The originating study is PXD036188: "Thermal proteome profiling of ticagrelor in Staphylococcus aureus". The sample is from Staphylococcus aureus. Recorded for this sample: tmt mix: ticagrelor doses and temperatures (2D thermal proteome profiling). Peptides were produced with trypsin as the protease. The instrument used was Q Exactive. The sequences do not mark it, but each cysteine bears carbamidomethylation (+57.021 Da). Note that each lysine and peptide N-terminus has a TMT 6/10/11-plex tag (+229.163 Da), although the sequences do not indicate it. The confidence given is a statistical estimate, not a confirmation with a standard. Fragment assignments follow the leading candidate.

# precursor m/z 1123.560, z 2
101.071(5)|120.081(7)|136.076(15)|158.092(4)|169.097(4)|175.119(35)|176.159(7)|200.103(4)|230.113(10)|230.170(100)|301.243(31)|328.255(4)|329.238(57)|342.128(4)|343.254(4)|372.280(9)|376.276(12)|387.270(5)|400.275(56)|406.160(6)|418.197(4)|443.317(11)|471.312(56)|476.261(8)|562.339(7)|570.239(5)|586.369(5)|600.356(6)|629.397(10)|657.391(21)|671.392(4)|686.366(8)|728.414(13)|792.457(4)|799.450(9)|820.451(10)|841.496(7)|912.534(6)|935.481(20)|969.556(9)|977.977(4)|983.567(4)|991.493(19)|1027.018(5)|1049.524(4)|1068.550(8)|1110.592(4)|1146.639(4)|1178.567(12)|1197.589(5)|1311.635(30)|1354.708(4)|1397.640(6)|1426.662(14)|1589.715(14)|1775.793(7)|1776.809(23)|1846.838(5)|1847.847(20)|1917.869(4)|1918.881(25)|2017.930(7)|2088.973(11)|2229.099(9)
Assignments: Imm-Q at 101.071; Imm-Y at 136.076; y1-NH3 at 158.092; y1 at 175.119; int AQ at 200.103; tag ion at 230.170; a1 at 301.243; b1 at 329.238; a2 at 372.280; y3 at 387.270; b2 at 400.275; a3 at 443.317; b3 at 471.312; y5 at 586.369; a4 at 629.397; b4 at 657.391; a5 at 792.457; b5 at 820.451; b6 at 935.481; b7 at 1049.524; y9 at 1068.550; b8 at 1178.567; y10 at 1197.589; y11 at 1311.635; y12 at 1426.662; y13 at 1589.715; y14 at 1775.793; y15 at 1846.838; y16 at 1917.869
First choice: VAAWYDNEMSYTAQLVR
Match confidence: 0.99
Formula: C98[13C]4H153N24[15N]O30S
Calculated monoisotopic mass: 2245.1040 Da
Matched intensity: 66%
Bond coverage: 11 of 16
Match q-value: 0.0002
Neutral mass: 2245.105 Da
Order taken from the database: M9-T12, A13-Q14, L15-V16